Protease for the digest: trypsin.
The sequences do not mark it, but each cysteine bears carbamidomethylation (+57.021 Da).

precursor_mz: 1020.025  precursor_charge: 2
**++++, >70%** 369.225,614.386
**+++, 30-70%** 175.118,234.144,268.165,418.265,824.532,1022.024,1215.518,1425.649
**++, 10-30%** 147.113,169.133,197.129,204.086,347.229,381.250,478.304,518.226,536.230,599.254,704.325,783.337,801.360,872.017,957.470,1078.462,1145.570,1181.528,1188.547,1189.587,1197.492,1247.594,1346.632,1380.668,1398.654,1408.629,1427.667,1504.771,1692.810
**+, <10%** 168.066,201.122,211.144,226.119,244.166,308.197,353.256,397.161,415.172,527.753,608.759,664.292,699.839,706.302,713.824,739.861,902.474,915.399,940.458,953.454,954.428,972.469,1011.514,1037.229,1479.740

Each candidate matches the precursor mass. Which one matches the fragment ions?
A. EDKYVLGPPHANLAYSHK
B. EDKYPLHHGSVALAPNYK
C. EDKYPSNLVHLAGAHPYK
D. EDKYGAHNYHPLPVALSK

Candidate D. Per candidate, the matched b and y ions number 3 for A, 2 for B, 2 for C and 14 for D.

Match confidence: high
Peak assignments: [(147.113, "y1+"), (234.144, "y2+"), (347.229, "y3+"), (418.265, "y4+"), (614.386, "y6+"), (824.532, "y8+"), (536.230, "b4+"), (664.292, "b6+"), (801.360, "b7+"), (915.399, "b8+"), (1078.462, "b9+"), (1215.518, "b10+"), (1425.649, "b12+"), (1692.810, "b15+"), (518.226, "b4-H2O+"), (783.337, "b7-H2O+"), (1197.492, "b10-H2O+"), (599.254, "b10-H2O++"), (1408.629, "b12-NH3+"), (704.325, "b12-H2O++"), (1011.514, "parent-NH3++"), (169.133, "internal-PV-CO"), (197.129, "internal-PV"), (201.122, "internal-LS"), (211.144, "internal-PL"), (268.165, "internal-PVA"), (308.197, "internal-PLP"), (381.250, "internal-LPVA"), (415.172, "internal-HNY"), (478.304, "internal-PLPVA")]